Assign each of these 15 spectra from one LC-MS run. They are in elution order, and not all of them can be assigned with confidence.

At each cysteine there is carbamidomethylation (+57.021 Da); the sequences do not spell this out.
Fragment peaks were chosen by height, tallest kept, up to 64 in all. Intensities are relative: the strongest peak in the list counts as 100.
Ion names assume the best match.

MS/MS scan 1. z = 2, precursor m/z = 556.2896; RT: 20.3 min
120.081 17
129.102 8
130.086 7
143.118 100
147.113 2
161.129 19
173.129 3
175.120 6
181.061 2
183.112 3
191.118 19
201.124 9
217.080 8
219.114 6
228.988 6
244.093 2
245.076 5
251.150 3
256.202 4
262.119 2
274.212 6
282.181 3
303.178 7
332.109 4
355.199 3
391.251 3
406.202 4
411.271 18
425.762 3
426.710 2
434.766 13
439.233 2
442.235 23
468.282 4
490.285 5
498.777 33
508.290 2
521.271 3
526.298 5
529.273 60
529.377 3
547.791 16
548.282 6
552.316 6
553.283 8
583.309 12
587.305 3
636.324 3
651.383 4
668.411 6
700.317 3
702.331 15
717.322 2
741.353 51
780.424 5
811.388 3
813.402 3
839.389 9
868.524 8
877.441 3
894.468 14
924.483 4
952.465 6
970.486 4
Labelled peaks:
y1 +R 175.12
y3 +AG 303.18
y5 +PE 529.27
y7 +PD 741.35
y8^2+ +K[+14.0157] 442.24
y9^2+ +I 498.78
b4 468.28
b5 +D 583.31
a2 201.12
internal K[+14.0157]PD 355.20
Suggested sequence: DIK[+14.0157]PDPEAGR
Confidence in the match: high
Mods: methylation on K3 | Observed mass: 1110.565 Da

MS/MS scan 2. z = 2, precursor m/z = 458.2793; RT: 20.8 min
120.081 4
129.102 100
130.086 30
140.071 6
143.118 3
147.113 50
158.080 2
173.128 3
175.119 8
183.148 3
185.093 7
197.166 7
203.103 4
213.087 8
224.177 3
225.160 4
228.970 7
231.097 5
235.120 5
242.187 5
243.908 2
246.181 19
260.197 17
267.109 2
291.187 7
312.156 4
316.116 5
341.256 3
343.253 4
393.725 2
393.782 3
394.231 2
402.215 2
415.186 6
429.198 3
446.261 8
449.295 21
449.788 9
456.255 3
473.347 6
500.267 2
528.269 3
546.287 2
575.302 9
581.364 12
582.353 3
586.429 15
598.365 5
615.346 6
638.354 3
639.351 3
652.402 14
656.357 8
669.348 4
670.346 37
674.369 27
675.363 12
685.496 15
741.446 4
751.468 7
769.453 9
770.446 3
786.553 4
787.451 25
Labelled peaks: -
Suggested sequence: no confident match
Observed mass: 914.544 Da

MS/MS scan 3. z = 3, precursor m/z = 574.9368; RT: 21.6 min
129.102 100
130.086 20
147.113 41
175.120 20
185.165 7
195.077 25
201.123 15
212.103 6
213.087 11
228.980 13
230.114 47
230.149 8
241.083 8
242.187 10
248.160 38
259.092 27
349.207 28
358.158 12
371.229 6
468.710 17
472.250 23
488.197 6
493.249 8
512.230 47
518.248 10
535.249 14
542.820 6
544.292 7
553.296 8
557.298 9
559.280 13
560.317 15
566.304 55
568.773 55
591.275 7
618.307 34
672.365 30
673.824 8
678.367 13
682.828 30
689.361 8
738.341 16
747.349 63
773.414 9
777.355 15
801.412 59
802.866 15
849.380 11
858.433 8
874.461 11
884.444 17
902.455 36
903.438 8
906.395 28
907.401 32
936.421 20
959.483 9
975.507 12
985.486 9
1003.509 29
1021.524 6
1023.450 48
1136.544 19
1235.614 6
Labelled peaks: -
Suggested sequence: no peptide assigned
Observed mass: 1721.789 Da

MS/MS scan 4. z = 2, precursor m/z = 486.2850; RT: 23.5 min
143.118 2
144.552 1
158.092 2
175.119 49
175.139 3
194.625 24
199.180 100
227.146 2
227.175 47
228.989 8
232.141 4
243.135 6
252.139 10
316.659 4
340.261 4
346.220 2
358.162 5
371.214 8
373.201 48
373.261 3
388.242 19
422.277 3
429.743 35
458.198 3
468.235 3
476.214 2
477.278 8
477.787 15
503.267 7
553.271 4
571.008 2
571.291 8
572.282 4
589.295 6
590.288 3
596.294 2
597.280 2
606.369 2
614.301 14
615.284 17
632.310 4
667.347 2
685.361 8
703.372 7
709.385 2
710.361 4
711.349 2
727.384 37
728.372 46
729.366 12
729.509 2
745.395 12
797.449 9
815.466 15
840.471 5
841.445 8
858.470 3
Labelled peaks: -
Suggested sequence: none found
Observed mass: 970.555 Da

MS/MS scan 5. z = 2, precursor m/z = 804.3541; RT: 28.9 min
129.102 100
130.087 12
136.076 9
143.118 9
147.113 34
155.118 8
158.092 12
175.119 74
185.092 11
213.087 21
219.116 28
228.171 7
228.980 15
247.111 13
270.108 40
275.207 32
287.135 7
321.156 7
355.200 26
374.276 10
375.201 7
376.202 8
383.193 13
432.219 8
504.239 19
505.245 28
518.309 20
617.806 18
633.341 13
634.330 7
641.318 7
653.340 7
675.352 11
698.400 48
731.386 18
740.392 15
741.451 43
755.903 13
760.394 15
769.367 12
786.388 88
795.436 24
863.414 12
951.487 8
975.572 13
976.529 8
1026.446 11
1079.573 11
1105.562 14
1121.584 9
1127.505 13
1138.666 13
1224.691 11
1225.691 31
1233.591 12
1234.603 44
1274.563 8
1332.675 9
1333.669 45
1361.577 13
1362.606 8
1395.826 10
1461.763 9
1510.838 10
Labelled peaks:
y1 +R 175.12
y5 518.31
y6 +N[+0.9840] 633.34
y9 +YDD 1026.45
y10 +T 1127.51
y11 +F 1274.56
y12 +S 1361.58
b2 +M[+15.9949]V 247.11
y1-NH3 158.09
a2 219.12
imm. Y 136.08
Suggested sequence: M[+15.9949]VSFTYDDN[+0.9840]GKTGR
Confidence in the match: very high
Mods: oxidation on M1 and deamidation on N9 | Observed mass: 1606.694 Da

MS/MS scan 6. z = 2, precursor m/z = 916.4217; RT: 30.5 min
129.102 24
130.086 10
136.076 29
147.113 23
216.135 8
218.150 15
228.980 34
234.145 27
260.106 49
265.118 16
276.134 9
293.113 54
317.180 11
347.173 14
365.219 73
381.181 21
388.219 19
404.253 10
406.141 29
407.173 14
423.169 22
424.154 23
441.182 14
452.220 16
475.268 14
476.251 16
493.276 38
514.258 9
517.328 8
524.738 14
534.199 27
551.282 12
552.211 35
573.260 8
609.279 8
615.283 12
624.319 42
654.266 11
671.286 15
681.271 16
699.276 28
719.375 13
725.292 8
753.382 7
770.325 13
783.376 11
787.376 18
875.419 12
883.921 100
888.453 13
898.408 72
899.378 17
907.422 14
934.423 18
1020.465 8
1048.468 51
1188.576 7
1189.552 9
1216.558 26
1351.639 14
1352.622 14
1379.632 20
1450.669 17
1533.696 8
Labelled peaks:
y1 +K 147.11
y2 +S 234.15
y3 +M[+15.9949] 381.18
y4 +A 452.22
y5 +Y 615.28
y7 +PA 783.38
b4 514.26
b7 +QYE 934.42
b8 +N 1048.47
b8^2+ 524.74
b9^2+ +P 573.26
b10 +A 1216.56
b11 +Y 1379.63
b12 +A 1450.67
y1-H2O 129.10
y1-NH3 130.09
y2-H2O 216.14
y3-CH4SO 317.18
y4-CH4SO 388.22
y5-CH4SO 551.28
y7-CH4SO 719.38
b5-H2O 624.32
b6-H2O 787.38
b13-CH4SO 1533.70
p-CH4SO^2+ 883.92
p-NH3^2+ 907.42
imm. Y 136.08
Suggested sequence: REVEQYENPAYAM[+15.9949]SK at M+1
Confidence in the match: very high
Mods: oxidation on M13 | Observed mass: 1830.829 Da (M+1 peak)

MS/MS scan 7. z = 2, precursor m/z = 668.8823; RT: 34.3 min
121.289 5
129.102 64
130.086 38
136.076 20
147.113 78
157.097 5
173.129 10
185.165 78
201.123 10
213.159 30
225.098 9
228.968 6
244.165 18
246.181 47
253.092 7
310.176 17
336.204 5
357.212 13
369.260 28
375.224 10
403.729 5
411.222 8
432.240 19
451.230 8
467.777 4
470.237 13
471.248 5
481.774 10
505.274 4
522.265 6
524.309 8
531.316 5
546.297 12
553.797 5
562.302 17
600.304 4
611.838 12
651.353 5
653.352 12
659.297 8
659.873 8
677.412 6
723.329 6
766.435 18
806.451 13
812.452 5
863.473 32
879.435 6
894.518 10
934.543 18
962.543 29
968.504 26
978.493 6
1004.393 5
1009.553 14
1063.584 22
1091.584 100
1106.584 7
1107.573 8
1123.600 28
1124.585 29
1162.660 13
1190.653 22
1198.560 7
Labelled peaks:
y1 +K 147.11
y2 +Y 310.18
y3 +T 411.22
y4 +L 524.31
y5 +E 653.35
y6 +I 766.44
y8 +DK 1009.55
y9 +N 1123.60
y9^2+ 562.30
y10^2+ +V 611.84
b2 +LV 213.16
b7 812.45
y1-H2O 129.10
y1-NH3 130.09
y9-NH3 1106.58
a2 185.17
p-NH3^2+ 659.87
internal DKI 357.21
imm. Y 136.08
Suggested sequence: LVNDKIELTYK at M+1
Confidence in the match: very high
Mods: none | Observed mass: 1335.750 Da (M+1 peak)

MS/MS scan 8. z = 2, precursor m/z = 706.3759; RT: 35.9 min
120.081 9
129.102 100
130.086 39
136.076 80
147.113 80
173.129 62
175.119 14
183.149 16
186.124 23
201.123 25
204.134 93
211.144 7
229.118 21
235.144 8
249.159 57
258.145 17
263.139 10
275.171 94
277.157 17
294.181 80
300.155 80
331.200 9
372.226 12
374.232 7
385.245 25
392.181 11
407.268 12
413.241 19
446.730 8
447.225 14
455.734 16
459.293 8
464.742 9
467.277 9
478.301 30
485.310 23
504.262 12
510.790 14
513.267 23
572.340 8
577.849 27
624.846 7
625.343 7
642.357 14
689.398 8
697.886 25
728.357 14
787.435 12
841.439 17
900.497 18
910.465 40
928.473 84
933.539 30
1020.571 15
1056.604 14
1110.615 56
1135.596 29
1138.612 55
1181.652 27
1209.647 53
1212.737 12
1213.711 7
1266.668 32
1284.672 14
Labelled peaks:
y1 +K 147.11
y3 +FL 407.27
y8 933.54
y8^2+ 467.28
y9 +S 1020.57
y9^2+ 510.79
y10 +D 1135.60
y11^2+ +L 624.85
b2 +YL 277.16
b3 +D 392.18
y1-H2O 129.10
y1-NH3 130.09
a2 249.16
imm. F 120.08
imm. Y 136.08
y11^2+ isotope 625.34
Suggested sequence: YLDSPASK[+14.0157]EFLK
Confidence in the match: moderate
Runners-up: YLDSPASKE[+14.0157]FLK (very low)
The doubt is over which residue is modified.
Observed mass: 1410.737 Da

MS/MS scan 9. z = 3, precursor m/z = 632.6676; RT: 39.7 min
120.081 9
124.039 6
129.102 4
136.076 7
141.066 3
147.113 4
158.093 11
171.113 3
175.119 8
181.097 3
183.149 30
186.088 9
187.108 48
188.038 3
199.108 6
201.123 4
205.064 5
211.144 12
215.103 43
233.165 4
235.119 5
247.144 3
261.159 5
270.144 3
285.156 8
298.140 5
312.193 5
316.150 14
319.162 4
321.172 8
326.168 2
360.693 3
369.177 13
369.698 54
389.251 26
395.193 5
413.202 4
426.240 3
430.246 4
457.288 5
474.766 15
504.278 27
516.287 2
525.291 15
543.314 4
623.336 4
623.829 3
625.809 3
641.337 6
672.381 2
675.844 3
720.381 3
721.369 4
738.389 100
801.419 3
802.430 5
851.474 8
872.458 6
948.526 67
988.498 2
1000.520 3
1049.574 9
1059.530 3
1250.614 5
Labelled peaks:
y1 +K 147.11
y4 +PGR 457.29
y6 +NT 672.38
y7 +E 801.42
y8 +A 872.46
y9 +Q 1000.52
y11 +SY 1250.61
y11^2+ 625.81
b2 +NA 186.09
b3 +V 285.16
y1-H2O 129.10
a2 158.09
imm. F 120.08
imm. Y 136.08
Suggested sequence: NAVFLVSYQAENTPGRK at M+2
Confidence in the match: high
Mods: none | Observed mass: 1894.981 Da (M+2 peak)

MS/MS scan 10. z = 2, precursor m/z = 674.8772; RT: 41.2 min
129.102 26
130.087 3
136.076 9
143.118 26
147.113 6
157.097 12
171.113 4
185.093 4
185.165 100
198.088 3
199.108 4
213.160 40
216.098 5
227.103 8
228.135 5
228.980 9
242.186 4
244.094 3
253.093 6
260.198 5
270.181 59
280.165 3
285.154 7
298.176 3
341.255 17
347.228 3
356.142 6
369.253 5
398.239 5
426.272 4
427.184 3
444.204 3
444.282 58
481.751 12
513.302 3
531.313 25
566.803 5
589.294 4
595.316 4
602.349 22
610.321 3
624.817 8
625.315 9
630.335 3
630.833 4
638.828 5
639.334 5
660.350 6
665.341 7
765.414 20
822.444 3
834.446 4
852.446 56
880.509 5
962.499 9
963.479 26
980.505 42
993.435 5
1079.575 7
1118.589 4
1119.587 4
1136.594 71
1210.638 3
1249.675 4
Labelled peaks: -
Suggested sequence: not identified
Observed mass: 1347.740 Da

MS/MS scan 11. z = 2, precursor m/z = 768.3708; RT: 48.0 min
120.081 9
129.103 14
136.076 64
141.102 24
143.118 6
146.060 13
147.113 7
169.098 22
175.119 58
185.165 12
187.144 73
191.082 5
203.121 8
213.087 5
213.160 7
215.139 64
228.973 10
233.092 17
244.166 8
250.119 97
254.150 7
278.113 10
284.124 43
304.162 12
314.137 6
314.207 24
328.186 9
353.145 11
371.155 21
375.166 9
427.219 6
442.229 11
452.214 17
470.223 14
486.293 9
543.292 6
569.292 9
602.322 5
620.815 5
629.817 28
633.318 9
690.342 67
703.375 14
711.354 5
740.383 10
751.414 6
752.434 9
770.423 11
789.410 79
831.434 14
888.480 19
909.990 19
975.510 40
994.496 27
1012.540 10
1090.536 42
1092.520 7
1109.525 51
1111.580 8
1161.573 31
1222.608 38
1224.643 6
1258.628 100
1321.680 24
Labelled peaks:
y1 +R 175.12
y2 +E 304.16
y5 +SLE 633.32
y6 +G 690.34
y7 +V 789.41
y8 +V 888.48
y9 +S 975.51
y10 +N[+0.9840] 1090.54
y11 +A 1161.57
y12 +P 1258.63
y12^2+ 629.82
y13^2+ +Y 711.35
b2 +NY 278.11
b3 +P 375.17
y12-H2O^2+ 620.82
a2 250.12
internal PA-CO 141.10
internal PA 169.10
internal PAN[+0.9840] 284.12
internal PAN[+0.9840]S 371.16
internal PAN[+0.9840]SV 470.22
internal PAN[+0.9840]SVV 569.29
imm. Y 136.08
Suggested sequence: NYPAN[+0.9840]SVVGSLEER
Confidence in the match: very high
Mods: deamidation on N5 | Observed mass: 1534.727 Da

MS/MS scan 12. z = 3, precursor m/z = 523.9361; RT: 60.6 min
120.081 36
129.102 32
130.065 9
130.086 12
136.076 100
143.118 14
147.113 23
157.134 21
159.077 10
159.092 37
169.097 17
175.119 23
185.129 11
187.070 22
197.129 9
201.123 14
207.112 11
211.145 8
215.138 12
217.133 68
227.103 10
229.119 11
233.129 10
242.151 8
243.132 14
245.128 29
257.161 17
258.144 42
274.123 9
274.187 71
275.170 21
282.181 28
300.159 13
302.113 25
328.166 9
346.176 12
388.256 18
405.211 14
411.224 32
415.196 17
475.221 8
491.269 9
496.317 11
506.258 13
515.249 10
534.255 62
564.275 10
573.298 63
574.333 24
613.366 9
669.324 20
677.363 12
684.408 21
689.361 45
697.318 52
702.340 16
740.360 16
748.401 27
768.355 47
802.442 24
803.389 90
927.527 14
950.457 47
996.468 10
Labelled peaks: -
Suggested sequence: unidentified
Observed mass: 1568.786 Da

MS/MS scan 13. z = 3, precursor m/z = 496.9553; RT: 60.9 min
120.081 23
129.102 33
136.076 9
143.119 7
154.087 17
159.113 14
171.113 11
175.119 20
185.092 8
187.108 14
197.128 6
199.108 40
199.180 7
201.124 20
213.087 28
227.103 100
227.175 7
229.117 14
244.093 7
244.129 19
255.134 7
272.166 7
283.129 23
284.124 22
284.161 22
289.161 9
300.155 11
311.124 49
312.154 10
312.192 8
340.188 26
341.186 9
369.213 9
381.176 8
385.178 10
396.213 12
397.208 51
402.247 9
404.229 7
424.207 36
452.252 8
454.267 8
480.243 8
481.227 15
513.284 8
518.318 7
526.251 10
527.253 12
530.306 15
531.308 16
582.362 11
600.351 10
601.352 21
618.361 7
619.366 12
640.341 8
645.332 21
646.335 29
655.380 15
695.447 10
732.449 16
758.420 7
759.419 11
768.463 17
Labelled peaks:
y1 +R 175.12
y2 +N 289.16
y3 +L 402.25
y4 +Q 530.31
y5 +D 645.33
y6 +L 758.42
b3 +K[+14.0157]NF 404.23
b5 +LT 618.36
y4-NH3 513.28
b2-H2O^2+ 120.08
b5-H2O 600.35
Suggested sequence: K[+14.0157]NFLTLLDQLNR
Confidence in the match: very low
Observed mass: 1487.844 Da

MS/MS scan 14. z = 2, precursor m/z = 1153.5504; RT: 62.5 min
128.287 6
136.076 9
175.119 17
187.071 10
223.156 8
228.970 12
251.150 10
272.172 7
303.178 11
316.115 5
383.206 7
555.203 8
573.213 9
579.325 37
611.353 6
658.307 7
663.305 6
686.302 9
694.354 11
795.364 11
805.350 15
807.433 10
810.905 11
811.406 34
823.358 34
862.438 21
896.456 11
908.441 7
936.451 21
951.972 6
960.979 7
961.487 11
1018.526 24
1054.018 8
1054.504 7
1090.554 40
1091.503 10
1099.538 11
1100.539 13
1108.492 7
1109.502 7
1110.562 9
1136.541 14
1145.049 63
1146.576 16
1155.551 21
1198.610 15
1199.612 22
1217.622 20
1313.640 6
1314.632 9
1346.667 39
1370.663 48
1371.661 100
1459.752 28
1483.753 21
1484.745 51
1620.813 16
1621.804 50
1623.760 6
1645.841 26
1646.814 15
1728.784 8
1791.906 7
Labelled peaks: -
Suggested sequence: unknown
Observed mass: 2305.086 Da

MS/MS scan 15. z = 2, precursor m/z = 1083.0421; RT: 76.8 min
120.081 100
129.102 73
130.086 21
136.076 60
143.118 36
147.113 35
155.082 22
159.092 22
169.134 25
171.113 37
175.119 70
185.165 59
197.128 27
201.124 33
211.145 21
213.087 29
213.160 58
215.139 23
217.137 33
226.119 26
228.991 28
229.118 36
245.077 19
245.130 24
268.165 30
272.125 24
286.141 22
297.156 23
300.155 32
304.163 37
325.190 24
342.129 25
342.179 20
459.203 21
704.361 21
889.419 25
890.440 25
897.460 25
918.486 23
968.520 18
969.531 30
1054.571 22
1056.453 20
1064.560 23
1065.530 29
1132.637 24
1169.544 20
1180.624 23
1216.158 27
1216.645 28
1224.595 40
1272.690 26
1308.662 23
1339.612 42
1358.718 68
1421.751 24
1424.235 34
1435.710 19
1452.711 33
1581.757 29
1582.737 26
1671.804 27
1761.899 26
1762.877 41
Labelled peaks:
y1 +R 175.12
y2 +E 304.16
y10 1224.60
y11 +D 1339.61
y12 +L 1452.71
y13 +E 1581.76
b2 +VI 213.16
a2 185.17
internal VDG 272.13
internal GVE 286.14
internal GTWN 459.20
imm. F 120.08
imm. W 159.09
Suggested sequence: VIVDGVELDGTWNAFMIER at M+1
Confidence in the match: high
Mods: none | Observed mass: 2164.070 Da (M+1 peak)

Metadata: Experimental condition: organism: Metallosphaera javensis; material: whole cells; treatment: none (host monoculture). The proteins underwent trypsin digestion. Instrument: Orbitrap Exploris 480, HCD.